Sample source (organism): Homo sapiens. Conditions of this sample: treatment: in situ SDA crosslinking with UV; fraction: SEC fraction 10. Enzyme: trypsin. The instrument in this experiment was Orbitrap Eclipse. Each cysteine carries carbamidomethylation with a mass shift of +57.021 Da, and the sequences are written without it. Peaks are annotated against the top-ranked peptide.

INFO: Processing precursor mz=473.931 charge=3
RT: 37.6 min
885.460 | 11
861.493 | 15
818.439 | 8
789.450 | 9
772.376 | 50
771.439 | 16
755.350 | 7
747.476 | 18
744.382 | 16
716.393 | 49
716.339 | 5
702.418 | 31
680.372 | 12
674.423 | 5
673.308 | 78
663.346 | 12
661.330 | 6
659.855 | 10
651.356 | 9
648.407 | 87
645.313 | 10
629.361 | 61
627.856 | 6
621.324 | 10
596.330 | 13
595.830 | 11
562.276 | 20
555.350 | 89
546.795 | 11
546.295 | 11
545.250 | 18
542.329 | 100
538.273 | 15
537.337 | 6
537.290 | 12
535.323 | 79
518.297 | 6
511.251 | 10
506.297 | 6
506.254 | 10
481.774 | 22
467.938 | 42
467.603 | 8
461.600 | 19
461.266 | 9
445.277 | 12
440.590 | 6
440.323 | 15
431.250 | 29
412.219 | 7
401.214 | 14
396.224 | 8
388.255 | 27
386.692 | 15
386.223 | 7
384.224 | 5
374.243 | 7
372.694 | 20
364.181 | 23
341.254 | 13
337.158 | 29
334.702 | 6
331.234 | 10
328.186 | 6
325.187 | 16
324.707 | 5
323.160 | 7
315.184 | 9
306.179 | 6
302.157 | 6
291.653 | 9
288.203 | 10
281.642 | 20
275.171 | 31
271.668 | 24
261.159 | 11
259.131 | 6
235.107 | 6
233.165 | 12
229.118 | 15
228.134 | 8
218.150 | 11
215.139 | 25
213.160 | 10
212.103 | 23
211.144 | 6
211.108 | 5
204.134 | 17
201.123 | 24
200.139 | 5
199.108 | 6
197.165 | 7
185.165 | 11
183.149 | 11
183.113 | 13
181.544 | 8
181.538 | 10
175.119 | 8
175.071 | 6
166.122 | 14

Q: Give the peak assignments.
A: y2 = 204.134 | y3 = 275.171 | y4 = 388.255 | y5 = 535.323 | y6 = 648.407 | y6^2+ = 324.707 | y7 = 747.476 | y7^2+ = 374.243 | b4 = 545.250 | b5 = 673.308 | b5^2+ = 337.158 | b6 = 772.376 | b6^2+ = 386.692 | b7 = 885.460 | y5-NH3 = 518.297 | b6-NH3 = 755.350 | a5 = 645.313 | a6 = 744.382 | LFLA internal = 445.277

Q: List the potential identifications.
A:
#1 VRECQVLFLAGK (99%)

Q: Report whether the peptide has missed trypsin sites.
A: Uncut after R2; total 1.

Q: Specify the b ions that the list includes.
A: b4, b5, b6 and b7.

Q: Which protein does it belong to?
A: E3 ubiquitin-protein ligase UBR2 (UBR2, Q8IWV8), residues 1676 to 1687.

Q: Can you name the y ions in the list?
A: y2, y3, y4, y5, y6 and y7.